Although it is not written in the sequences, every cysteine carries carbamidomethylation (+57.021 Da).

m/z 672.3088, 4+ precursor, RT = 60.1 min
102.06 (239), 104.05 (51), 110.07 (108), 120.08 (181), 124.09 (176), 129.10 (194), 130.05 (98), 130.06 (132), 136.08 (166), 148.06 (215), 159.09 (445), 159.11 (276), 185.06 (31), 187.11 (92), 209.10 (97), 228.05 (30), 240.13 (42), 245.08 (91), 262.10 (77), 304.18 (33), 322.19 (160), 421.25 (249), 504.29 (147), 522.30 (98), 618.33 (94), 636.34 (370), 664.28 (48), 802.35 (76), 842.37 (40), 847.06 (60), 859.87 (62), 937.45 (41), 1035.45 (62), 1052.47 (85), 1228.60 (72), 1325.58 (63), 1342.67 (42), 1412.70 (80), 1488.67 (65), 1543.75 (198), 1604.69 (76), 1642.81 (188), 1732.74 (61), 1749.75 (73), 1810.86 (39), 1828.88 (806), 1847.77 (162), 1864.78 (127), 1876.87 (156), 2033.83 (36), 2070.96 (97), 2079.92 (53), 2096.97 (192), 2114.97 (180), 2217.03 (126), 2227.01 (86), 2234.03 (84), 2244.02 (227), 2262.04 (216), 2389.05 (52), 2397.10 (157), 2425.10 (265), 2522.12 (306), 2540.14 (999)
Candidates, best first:
#1 HGIITNWDDMEKIWHHTFYNE (high, 99%)
Formula: C123H168N32O35S
Monoisotopic mass: 2685.2071 Da
Precursor error: -0.4 ppm
Bonds covered: 11 of 20
Precursor neutral mass: 2685.206 Da
Order not fixed by the main ion series: H1-I4, M10-H15, H16-T17
Assignments:
ion	m/z
W immonium	159.09
b_6+	636.34
b_20-NH3+	2522.12
b_19+	2425.10
b_4+	421.25
E immonium	102.06
b_18-H2O+	2244.02
b_18+	2262.04
y_1+	148.06
b_17-H2O+	2096.97
F immonium	120.08
b_17+	2114.97
Y immonium	136.08
y_14-NH3+	1847.77
a_19+	2397.10
b_15+	1876.87
b_5-H2O+	504.29
y_14+	1864.78
H immonium	110.07
y_1-H2O+	130.05
b_5+	522.30
b_6-H2O+	618.33
y_2-NH3+	245.08
b_9+	1052.47
y_2+	262.10
y_13+	1749.75
b_9-NH3+	1035.45
y_13-NH3+	1732.74
b_20+++	847.06
M immonium	104.05
b_8+	937.45
y_15-NH3+	2033.83

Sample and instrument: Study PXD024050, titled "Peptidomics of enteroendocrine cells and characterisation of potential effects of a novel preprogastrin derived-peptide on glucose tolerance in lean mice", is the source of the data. The sample was prepared from Mus musculus. The peptides were not produced by a protease digestion step. MS instrument: Q Exactive.